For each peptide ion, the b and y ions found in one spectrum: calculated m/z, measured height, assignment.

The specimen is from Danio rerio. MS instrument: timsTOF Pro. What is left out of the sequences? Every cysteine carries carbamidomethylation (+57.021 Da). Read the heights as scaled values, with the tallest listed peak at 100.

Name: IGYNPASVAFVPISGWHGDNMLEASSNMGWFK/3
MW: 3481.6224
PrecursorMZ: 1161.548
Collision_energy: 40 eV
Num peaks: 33
294.181 62 y2
334.176 24 b3
448.219 51 b4
480.261 33 y3
537.282 27 y4
545.272 22 b5
616.309 71 b6
668.323 22 y5
703.341 64 b7
802.409 42 b8
869.397 27 y7
873.446 57 b9
898.960 43 b17²⁺
912.396 11 y16²⁺
956.429 23 y8
984.984 10 b19²⁺
1020.515 37 b10
1027.467 20 y9
1077.462 11 y19²⁺
1119.583 10 b11
1134.004 47 y20²⁺
1156.509 33 y10
1164.068 10 b22²⁺
1182.530 54 y21²⁺
1232.065 51 y22²⁺
1264.107 65 b24²⁺
1305.599 10 y23²⁺
1307.623 29 b25²⁺
1329.720 22 b13
1341.117 23 y24²⁺
1390.652 44 y25²⁺
1434.168 100 y26²⁺
1518.213 53 y28²⁺

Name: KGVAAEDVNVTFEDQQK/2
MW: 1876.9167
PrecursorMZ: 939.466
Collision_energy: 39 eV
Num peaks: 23
275.171 28 y2
285.192 52 b3
356.229 31 b4
403.230 55 y3
427.266 27 b5
518.257 100 y4
556.309 26 b6
647.299 10 y5
671.336 39 b7
770.404 25 b8
794.368 55 y6
884.447 12 b9
895.416 10 y7
983.516 27 b10
994.484 11 y8
1084.563 10 b11
1108.527 10 y9
1207.595 71 y10
1322.622 12 y11
1451.665 10 y12
1475.701 10 b14
1593.739 35 y14
1603.760 35 b15

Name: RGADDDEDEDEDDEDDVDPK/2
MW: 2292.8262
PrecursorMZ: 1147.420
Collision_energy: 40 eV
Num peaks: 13
244.166 32 y2
359.193 40 y3
400.194 80 b4
458.261 55 y4
515.221 42 b5
573.288 93 y5
630.248 100 b6
759.290 80 b7
817.357 17 y7
874.317 17 b8
932.384 15 y8
1118.387 17 b10
1477.483 40 b13

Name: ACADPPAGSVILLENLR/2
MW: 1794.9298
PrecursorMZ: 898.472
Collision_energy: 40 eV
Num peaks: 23
232.075 62 b2
288.203 70 y2
303.112 100 b3
402.246 66 y3
418.139 48 b4
515.192 49 b5
531.289 30 y4
612.245 72 b6
644.373 49 y5
683.282 90 b7
740.303 55 b8
757.457 87 y6
827.335 65 b9
870.541 79 y7
926.404 51 b10
969.609 13 y8
1039.488 31 b11
1056.641 15 y9
1113.663 41 y10
1184.700 48 y11
1265.656 77 b13
1281.753 34 y12
1378.805 17 y13

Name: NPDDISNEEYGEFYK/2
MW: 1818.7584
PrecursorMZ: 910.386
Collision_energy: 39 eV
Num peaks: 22
212.103 47 b2
310.176 86 y2
327.130 56 b3
442.157 77 b4
457.245 68 y3
555.241 36 b5
586.287 21 y4
642.273 43 b6
643.309 100 y5
756.316 17 b7
806.372 60 y6
885.358 32 b8
935.415 14 y7
1014.401 26 b9
1064.457 14 y8
1177.464 20 b10
1178.500 27 y9
1234.486 12 b11
1265.532 6 y10
1363.528 13 b12
1378.616 34 y11
1493.643 5 y12

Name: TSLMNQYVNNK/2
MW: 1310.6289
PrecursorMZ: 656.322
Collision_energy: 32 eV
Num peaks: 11
261.156 28 y2
302.171 100 b3
375.199 52 y3
474.267 56 y4
547.254 10 b5
637.330 48 y5
675.313 31 b6
765.389 11 y6
879.432 95 y7
1010.472 33 y8
1123.556 9 y9

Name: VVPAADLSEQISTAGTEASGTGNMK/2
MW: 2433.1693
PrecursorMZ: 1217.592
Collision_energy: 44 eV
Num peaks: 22
296.197 13 b3
392.196 36 y3
438.271 49 b5
449.218 76 y4
550.265 52 y5
553.298 67 b6
607.287 40 y6
666.382 69 b7
694.319 54 y7
753.414 48 b8
765.356 37 y8
882.457 72 b9
894.399 100 y9
995.446 49 y10
1010.515 33 b10
1052.468 46 y11
1123.599 67 b11
1224.552 36 y13
1311.584 42 y14
1311.679 40 b13
1552.727 31 y16
1669.828 57 b17

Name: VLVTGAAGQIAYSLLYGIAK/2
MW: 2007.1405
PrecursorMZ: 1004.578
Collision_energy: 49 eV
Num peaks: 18
218.150 43 y2
312.228 14 b3
331.234 42 y3
388.255 100 y4
413.276 39 b4
470.297 12 b5
541.334 61 b6
551.319 45 y5
612.372 34 b7
664.403 76 y6
669.393 36 b8
777.487 52 y7
797.452 22 b9
864.519 80 y8
910.536 27 b10
1027.582 27 y9
1098.619 35 y10
1211.703 14 y11

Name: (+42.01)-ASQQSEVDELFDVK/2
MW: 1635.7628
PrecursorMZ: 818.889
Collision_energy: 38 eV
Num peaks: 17
246.181 41 y2
329.146 45 b3
361.208 100 y3
457.204 99 b4
508.277 52 y4
544.236 46 b5
621.361 64 y5
673.279 54 b6
750.403 51 y6
772.347 14 b7
865.430 69 y7
887.374 13 b8
964.499 21 y8
1016.417 21 b9
1093.541 45 y9
1180.573 21 y10
1308.632 35 y11

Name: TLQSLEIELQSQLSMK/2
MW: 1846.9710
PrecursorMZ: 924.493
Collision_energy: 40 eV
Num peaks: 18
215.139 27 b2
278.153 53 y2
343.198 61 b3
365.185 92 y3
430.230 100 b4
478.269 53 y4
543.314 81 b5
606.328 14 y5
672.356 51 b6
693.360 12 y6
785.440 13 b7
821.419 58 y7
914.483 12 b8
934.503 23 y8
1027.567 66 b9
1063.545 61 y9
1176.629 55 y10
1305.672 41 y11

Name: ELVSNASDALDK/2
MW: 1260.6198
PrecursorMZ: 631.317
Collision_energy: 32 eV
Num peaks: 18
243.134 52 b2
262.140 51 y2
342.202 64 b3
375.224 47 y3
429.234 89 b4
446.261 69 y4
543.277 51 b5
561.288 100 y5
614.314 11 b6
648.320 36 y6
701.346 15 b7
719.357 57 y7
816.373 45 b8
833.400 74 y8
887.411 23 b9
920.432 10 y9
1000.495 34 b10
1019.500 69 y10

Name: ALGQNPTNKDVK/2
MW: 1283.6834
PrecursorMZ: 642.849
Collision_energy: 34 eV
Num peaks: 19
185.128 2 b2
242.150 7 b3
246.181 23 y2
361.208 6 y3
370.208 14 b4
484.251 13 b5
489.303 2 y4
581.304 2 b6
603.346 9 y5
682.352 7 b7
704.394 10 y6
796.395 10 b8
801.446 100 y7
915.489 41 y8
924.490 2 b9
1039.517 20 b10
1043.548 3 y9
1100.569 12 y10
1138.585 4 b11

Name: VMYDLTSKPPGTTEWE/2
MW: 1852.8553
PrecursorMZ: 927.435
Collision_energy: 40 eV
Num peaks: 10
334.140 38 y2
509.206 52 b4
622.291 14 b5
810.370 100 b7
819.352 33 y7
916.405 47 y8
938.465 61 b8
1131.532 17 y10
1232.579 30 y11
1345.663 16 y12

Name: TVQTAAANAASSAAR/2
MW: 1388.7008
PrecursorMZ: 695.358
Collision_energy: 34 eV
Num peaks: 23
201.123 16 b2
317.193 44 y3
329.182 77 b3
404.225 47 y4
430.230 31 b4
491.257 78 y5
501.267 34 b5
562.294 100 y6
572.304 54 b6
633.331 36 y7
643.341 7 b7
747.374 91 y8
757.384 20 b8
818.411 73 y9
828.421 6 b9
889.449 61 y10
899.458 16 b10
960.486 29 y11
986.490 6 b11
1061.533 39 y12
1073.522 20 b12
1144.559 7 b13
1189.592 15 y13